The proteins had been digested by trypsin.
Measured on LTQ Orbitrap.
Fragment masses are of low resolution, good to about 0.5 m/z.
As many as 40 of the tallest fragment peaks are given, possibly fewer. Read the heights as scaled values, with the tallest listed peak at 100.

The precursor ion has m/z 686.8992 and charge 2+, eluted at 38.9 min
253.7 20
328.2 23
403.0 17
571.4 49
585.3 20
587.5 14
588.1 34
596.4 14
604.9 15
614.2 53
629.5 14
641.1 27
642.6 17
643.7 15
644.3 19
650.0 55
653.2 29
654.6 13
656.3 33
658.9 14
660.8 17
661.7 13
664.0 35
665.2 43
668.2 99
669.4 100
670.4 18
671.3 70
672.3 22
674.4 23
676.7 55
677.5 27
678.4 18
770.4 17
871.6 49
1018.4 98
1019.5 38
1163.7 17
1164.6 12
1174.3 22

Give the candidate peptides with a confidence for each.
{"VVGVFTVPDK(+6.02)DGK(+6.02)": "99%"}

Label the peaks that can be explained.
585.3: b6-H2O, 588.1: y11++, 653.2: y6-H2O, 671.3: y6, 672.3: y6 isotope, 770.4: y7, 871.6: y8, 1018.4: y9, 1019.5: y9 isotope, 1163.7: b11, 1164.6: b11 isotope, 1174.3: y11

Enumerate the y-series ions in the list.
y6, y7, y8, y9 and y11.

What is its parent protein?
Mitochondrial 10-formyltetrahydrofolate dehydrogenase (Aldh1l2, Q8K009), residues 48 to 60.